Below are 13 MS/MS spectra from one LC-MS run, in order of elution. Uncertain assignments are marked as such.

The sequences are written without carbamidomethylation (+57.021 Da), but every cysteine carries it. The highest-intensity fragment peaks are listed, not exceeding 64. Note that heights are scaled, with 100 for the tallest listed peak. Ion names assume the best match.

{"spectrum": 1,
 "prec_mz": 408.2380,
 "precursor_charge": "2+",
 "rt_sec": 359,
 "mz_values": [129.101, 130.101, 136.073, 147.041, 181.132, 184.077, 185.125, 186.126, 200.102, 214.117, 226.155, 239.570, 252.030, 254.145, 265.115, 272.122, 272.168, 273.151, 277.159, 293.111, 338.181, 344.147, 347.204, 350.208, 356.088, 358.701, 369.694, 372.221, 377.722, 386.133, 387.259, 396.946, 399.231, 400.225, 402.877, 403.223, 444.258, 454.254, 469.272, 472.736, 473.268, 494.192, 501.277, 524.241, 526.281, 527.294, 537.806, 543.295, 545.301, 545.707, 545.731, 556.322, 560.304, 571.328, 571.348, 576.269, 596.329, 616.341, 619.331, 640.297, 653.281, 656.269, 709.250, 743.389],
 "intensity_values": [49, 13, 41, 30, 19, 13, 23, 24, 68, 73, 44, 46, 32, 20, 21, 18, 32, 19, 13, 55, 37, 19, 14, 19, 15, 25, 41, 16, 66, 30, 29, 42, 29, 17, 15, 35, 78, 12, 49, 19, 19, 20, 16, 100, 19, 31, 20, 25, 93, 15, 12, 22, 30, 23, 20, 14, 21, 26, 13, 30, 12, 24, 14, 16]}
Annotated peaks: 214.12 y4-NH3^2+; 254.15 b2-NH3; 272.17 y2; 273.15 y5^2+; 358.70 y6^2+; 372.22 b3; 399.23 precursor-H2O^2+; 444.26 y4; 473.27 b4; 527.29 y5-H2O; 545.30 y5
Likeliest peptide: VK[Carbamyl]TTAPR
Confidence: 0.60
Alternative assignments: [Carbamyl]-VKTTAPR (confidence 0.20)
The doubt is over which residue is modified.
Neutral mass: 814.461 Da

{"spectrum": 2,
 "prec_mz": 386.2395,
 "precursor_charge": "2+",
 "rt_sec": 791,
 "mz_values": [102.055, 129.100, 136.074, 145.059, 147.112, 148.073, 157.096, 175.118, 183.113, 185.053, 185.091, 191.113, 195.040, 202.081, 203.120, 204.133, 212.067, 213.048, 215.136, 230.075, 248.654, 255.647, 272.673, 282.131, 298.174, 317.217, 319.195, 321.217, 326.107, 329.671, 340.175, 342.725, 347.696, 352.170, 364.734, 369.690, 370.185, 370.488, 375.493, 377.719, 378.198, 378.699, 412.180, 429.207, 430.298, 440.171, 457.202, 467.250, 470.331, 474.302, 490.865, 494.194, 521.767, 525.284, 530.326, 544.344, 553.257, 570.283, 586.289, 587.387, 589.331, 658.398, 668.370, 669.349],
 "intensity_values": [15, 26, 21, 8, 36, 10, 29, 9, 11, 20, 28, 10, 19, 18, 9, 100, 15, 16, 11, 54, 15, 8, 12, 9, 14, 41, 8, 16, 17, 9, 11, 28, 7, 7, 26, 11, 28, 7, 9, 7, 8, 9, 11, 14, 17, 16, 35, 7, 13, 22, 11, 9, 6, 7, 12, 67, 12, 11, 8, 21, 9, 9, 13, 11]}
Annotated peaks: 147.11 y1; 157.10 a2; 185.09 b2; 298.17 b3; 342.73 y6^2+; 474.30 y4; 587.39 y5
Likeliest peptide: SPLGK[Carbamyl]VK
Confidence: 0.90
Alternative assignments: nothing close
Organism: Homo sapiens
Neutral mass: 770.464 Da

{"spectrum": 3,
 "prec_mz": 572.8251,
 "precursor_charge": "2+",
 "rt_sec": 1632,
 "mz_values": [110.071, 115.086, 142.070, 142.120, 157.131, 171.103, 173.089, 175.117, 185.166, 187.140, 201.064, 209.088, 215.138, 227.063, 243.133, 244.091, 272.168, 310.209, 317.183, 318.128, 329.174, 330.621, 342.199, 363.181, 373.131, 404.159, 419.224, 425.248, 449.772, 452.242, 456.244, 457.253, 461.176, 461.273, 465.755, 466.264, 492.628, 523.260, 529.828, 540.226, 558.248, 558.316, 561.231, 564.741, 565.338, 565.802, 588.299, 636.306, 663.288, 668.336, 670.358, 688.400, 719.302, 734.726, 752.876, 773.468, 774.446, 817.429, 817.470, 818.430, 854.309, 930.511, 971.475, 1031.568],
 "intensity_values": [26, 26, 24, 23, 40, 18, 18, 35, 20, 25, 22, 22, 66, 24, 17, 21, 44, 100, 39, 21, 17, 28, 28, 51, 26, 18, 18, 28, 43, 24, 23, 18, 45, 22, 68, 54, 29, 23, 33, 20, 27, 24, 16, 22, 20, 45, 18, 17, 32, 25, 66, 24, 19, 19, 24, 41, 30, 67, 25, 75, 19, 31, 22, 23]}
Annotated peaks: 175.12 y1; 187.14 a2; 215.14 b2; 272.17 y2; 310.21 b3-H2O; 457.25 y4; 461.27 int(TLFV); 465.76 y8^2+; 670.36 y6; 688.40 b6; 817.43 y7; 930.51 y8; 1031.57 y9
Likeliest peptide: LTLFVNGQPR
Confidence: 0.99
Alternative assignments: nothing close
Organism: Homo sapiens
Neutral mass: 1143.636 Da

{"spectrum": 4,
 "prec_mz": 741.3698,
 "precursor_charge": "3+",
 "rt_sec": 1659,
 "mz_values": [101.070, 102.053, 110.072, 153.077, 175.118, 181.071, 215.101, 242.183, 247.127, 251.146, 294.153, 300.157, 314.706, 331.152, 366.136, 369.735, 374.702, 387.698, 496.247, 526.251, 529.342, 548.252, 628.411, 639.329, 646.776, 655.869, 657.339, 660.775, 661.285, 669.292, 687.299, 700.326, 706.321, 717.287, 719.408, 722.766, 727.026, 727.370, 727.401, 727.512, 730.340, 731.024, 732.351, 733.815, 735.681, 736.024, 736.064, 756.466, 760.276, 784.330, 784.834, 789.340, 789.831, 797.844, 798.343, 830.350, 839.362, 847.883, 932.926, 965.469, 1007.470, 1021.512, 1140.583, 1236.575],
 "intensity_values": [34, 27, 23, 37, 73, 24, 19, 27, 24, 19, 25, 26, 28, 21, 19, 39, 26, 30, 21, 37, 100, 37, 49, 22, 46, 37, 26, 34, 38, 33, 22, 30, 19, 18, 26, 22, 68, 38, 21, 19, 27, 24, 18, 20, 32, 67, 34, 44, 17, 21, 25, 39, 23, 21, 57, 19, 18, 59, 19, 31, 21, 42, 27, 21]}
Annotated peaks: none
Likeliest peptide: unassigned
Neutral mass: 2221.088 Da

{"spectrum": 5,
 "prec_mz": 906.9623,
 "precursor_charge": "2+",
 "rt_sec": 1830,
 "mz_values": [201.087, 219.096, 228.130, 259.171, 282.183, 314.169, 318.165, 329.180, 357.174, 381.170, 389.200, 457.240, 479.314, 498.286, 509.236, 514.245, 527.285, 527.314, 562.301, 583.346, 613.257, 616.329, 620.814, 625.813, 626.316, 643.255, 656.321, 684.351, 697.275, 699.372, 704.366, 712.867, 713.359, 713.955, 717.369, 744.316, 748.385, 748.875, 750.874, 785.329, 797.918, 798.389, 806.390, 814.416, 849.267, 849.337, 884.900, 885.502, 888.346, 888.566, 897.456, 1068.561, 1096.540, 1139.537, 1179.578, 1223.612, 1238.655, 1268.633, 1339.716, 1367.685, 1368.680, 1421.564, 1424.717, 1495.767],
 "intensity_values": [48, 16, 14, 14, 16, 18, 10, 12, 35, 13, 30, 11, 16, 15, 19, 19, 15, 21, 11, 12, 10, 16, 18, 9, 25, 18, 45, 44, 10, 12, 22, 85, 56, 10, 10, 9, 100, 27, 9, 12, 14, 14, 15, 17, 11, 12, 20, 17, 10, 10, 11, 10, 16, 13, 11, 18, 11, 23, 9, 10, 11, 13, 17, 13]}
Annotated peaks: 201.09 y2-H2O; 219.10 y2; 282.18 b3; 318.17 y3; 329.18 int(TAVG); 357.17 int(GAVE); 389.20 y4; 514.25 int(PITSD); 527.29 y6-H2O; 583.35 b6; 616.33 y7; 699.37 y8-H2O; 717.37 y8; 1096.54 b11; 1179.58 b12-H2O; 1268.63 b13; 1367.69 b14; 1368.68 b14 isotope; 1424.72 b15; 1495.77 b16
Likeliest peptide: LAPITSDPTEATAVGAVEA
Confidence: 0.99
Alternative assignments: nothing close
Organism: Homo sapiens
Neutral mass: 1811.910 Da

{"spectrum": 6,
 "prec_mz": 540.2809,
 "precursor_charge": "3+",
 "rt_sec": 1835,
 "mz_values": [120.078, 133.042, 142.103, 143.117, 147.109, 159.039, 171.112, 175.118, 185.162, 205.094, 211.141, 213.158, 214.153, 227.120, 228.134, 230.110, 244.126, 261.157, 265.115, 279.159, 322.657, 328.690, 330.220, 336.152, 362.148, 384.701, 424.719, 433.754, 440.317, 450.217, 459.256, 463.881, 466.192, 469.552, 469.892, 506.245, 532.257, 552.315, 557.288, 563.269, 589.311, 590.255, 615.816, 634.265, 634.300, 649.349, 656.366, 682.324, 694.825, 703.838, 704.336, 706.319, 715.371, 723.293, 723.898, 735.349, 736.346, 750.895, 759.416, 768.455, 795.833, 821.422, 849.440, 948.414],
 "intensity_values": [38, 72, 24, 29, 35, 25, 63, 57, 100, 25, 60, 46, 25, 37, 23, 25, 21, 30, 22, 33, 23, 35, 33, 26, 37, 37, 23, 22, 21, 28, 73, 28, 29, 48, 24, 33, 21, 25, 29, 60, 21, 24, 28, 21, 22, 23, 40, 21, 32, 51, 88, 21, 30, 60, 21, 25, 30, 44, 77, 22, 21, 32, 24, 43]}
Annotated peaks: 120.08 immonium F; 133.04 immonium C(cam); 175.12 y1; 185.16 a2; 213.16 b2; 362.15 y5^2+; 459.26 int(PLFT); 466.19 y7-NH3^2+; 506.25 y3; 563.27 y4; 590.26 y9-NH3^2+; 694.83 y11-H2O^2+; 703.84 y11^2+; 723.29 y5; 768.46 b7; 948.41 y7
Likeliest peptide: VIPLFTPQCGK[Carbamyl]CR
Confidence: 0.90
Alternative assignments: nothing close
Neutral mass: 1617.821 Da

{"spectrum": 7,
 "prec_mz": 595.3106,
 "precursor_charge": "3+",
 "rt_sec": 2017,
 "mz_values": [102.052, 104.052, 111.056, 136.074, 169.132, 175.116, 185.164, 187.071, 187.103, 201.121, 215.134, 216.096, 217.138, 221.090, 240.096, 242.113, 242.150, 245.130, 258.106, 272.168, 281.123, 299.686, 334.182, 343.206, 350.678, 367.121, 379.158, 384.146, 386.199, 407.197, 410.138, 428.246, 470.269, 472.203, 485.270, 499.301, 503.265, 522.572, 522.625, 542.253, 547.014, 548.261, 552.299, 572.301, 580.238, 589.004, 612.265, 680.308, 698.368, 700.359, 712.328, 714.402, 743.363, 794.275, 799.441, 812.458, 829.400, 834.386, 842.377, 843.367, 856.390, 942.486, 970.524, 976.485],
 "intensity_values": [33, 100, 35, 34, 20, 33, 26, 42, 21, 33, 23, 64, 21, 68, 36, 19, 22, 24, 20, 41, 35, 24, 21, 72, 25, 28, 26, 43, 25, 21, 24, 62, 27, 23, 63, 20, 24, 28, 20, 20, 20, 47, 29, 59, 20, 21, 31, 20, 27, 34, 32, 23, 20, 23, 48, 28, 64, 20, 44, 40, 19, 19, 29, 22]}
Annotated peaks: 175.12 y1; 201.12 a2; 272.17 y2; 343.21 y3; 472.20 b4; 612.27 b6-H2O; 743.36 b7; 970.52 y9
Likeliest peptide: DLDQASLAAVSQ[Deamidated]QLAPR
Confidence: 0.10
Alternative assignments: DLDQASLAAVSQQLAPR at M+1 (confidence 0.10); DLDQASLAAVSQQ[Deamidated]LAPR (confidence 0.05)
Neutral mass: 1782.910 Da

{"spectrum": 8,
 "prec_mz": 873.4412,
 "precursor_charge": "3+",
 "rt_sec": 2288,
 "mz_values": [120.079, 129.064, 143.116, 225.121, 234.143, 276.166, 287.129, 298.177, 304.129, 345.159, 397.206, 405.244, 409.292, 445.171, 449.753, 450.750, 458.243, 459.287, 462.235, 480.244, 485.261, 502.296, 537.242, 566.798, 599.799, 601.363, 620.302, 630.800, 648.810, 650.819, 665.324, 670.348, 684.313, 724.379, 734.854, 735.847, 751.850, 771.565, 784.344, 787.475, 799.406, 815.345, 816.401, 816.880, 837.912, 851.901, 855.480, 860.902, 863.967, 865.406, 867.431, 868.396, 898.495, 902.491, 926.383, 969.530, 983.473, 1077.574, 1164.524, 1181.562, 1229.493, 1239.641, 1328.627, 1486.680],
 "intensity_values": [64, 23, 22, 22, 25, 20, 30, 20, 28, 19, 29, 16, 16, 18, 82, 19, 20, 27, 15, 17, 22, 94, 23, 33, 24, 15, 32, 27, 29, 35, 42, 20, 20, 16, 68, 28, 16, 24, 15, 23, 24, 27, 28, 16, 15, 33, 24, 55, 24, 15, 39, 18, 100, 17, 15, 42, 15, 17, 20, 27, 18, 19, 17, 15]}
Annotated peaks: 120.08 immonium F; 234.14 y2; 397.21 int(PAEV); 405.24 y3; 449.75 y8^2+; 485.26 y9^2+; 502.30 y4; 537.24 b5; 566.80 y10^2+; 601.36 y5; 684.31 b6; 734.85 b14-H2O^2+; 815.35 b7; 816.88 b15-NH3^2+; 851.90 b16-H2O^2+; 860.90 b16^2+; 867.43 precursor-H2O^3+; 898.50 y8; 902.49 y17^2+; 969.53 y9; 1164.52 b11-NH3; 1181.56 b11; 1328.63 b12; 1486.68 b14
Likeliest peptide: LNDGHFMPVLGFGTYAPAEVPK[Carbamyl]SK
Confidence: 0.55
Alternative assignments: LNDGHFMPVLGFGTYAPAEVPKSK[Carbamyl] (confidence 0.35)
The doubt is over which residue is modified.
Neutral mass: 2617.302 Da

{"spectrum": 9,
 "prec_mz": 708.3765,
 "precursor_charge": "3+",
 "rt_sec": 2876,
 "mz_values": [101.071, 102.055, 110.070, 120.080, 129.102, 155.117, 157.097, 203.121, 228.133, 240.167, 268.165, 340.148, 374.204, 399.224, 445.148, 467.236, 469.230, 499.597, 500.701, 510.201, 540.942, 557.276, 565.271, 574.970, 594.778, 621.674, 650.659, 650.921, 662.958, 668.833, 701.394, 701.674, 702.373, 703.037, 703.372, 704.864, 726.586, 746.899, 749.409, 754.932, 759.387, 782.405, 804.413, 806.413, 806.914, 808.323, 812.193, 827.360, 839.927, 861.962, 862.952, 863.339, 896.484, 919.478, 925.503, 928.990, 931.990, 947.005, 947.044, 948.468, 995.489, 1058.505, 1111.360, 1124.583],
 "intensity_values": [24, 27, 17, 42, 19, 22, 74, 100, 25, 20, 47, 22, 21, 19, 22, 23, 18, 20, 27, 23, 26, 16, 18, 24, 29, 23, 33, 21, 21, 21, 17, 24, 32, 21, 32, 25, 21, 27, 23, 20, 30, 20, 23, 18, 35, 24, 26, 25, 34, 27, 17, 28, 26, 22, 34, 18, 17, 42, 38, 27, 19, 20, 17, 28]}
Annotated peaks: 101.07 immonium Q; 102.06 immonium E; 120.08 immonium F; 129.10 a1; 157.10 b1; 399.22 b3; 565.27 y4; 702.37 precursor-H2O^3+; 806.41 y13^2+; 862.95 y14^2+; 995.49 y8
Likeliest peptide: [Carbamyl]-LLEIDPYLKPYAVDFQR
Confidence: 0.40
Alternative assignments: nothing close
Neutral mass: 2122.108 Da

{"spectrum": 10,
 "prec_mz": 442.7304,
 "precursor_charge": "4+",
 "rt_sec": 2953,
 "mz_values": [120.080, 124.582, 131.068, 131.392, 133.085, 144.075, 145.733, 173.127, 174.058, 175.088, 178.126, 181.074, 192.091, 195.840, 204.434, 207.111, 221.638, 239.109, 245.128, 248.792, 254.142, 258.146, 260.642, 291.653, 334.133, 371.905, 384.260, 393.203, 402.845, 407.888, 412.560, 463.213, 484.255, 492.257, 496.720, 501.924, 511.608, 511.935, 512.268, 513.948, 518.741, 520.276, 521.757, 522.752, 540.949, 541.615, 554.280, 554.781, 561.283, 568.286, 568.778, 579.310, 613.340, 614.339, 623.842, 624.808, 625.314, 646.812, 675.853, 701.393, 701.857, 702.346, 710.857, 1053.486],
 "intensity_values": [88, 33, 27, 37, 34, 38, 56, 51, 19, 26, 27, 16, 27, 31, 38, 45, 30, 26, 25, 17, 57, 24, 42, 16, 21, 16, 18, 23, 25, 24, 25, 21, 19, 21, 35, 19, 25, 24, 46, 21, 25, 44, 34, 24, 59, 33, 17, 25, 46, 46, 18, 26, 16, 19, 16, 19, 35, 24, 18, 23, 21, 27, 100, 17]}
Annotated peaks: none
Likeliest peptide: unassigned
Neutral mass: 1766.892 Da

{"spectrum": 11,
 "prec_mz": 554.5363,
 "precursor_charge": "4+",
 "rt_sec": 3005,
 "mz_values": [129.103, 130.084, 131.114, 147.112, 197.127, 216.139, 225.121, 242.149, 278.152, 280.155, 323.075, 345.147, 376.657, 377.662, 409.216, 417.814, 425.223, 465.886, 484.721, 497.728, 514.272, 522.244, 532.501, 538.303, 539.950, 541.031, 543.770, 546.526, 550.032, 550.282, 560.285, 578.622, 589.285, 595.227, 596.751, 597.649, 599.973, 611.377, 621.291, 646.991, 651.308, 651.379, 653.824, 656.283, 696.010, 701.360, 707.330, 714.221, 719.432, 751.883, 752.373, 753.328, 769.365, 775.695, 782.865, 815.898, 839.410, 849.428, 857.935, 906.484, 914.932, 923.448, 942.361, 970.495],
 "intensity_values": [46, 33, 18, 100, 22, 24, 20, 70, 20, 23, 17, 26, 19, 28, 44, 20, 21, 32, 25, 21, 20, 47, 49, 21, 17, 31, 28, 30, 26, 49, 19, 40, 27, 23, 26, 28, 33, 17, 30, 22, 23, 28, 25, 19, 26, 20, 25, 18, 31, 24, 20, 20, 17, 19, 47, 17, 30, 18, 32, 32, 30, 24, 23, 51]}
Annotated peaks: 129.10 y1-H2O; 130.08 y1-NH3; 147.11 y1; 225.12 b2-NH3; 242.15 b2; 278.15 y2; 425.22 y3; 538.30 y4; 550.03 precursor-H2O^4+; 550.28 precursor-NH3^4+; 651.38 y5; 653.82 b11^2+; 701.36 y17^3+; 782.87 b13^2+; 815.90 y13^2+; 839.41 b14^2+
Likeliest peptide: LQLETEIEALKEELLFMK with a calcium ion in place of two protons (+37.947 Da) (unlocalised)
Confidence: 0.90
Alternative assignments: nothing close
Organism: Homo sapiens
Neutral mass: 2214.116 Da

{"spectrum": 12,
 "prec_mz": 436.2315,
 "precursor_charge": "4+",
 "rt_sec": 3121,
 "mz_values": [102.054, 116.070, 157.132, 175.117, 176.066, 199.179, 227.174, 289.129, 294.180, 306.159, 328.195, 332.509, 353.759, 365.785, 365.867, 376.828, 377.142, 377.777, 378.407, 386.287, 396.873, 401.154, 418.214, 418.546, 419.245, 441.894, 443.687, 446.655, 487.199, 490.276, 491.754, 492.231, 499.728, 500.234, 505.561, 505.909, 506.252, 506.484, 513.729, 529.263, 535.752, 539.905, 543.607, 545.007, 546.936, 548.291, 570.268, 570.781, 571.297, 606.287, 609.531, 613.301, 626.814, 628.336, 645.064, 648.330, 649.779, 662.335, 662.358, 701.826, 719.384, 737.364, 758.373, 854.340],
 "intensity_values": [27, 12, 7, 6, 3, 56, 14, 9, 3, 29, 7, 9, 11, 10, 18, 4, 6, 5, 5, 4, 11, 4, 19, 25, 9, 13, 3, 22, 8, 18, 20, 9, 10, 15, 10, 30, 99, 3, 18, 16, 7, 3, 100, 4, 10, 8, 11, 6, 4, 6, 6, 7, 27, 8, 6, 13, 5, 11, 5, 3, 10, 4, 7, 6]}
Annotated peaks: 175.12 y1; 199.18 a2; 227.17 b2; 289.13 y2-NH3; 306.16 y2; 419.25 y3; 443.69 y7^2+; 490.28 y4; 535.75 y9^2+; 701.83 y12^2+; 758.37 y13^2+
Likeliest peptide: ILLANFLAQTEALMR with a potassium ion in place of a proton (+37.956 Da); the site is not settled
Confidence: 0.75
Alternative assignments: nothing close
Neutral mass: 1740.897 Da

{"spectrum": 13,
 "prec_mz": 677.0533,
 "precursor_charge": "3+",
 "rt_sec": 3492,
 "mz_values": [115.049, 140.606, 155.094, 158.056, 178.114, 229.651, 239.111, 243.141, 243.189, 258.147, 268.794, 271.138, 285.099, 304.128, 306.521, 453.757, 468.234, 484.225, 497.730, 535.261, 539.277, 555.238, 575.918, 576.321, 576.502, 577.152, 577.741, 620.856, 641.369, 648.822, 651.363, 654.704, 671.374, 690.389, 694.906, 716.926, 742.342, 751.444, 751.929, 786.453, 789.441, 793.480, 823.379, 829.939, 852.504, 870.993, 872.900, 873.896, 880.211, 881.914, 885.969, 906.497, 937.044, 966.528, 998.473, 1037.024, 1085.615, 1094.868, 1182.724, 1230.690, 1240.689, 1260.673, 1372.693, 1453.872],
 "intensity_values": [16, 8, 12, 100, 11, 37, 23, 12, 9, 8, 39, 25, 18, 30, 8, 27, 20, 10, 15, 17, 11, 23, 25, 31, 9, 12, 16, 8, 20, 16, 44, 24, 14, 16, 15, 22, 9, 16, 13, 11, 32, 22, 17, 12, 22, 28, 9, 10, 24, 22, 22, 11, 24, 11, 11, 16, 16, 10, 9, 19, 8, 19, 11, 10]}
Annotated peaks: 158.06 b1; 243.14 a2; 271.14 b2; 453.76 b9-NH3^2+; 620.86 b12^2+; 641.37 b6; 671.37 precursor-NH3^3+; 690.39 y6; 694.91 y13^2+; 751.44 y14^2+; 789.44 y7; 870.99 y17-H2O^2+; 906.50 b9-NH3; 1240.69 b12
Likeliest peptide: [Carbamyl]-NLGSLLKPGGFLVIMDALK
Confidence: 0.30
Alternative assignments: nothing close
Neutral mass: 2028.138 Da

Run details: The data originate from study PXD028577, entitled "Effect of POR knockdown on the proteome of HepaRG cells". The sample under study is from Homo sapiens. Proteomic effects of CRISPR/Cas9-mediated POR knockdown in the human hepatic cell line HepaRG were studied. Two independent POR knockdown lines were compared with a vector control line using label-free LC-MS/MS, with three biological replicates each. Recorded for this sample: strain: HepaRG; material: differentiated HepaRG cells. The digest was prepared with trypsin. Mass spectrometer: 6550 iFunnel Q-TOF LC/MS.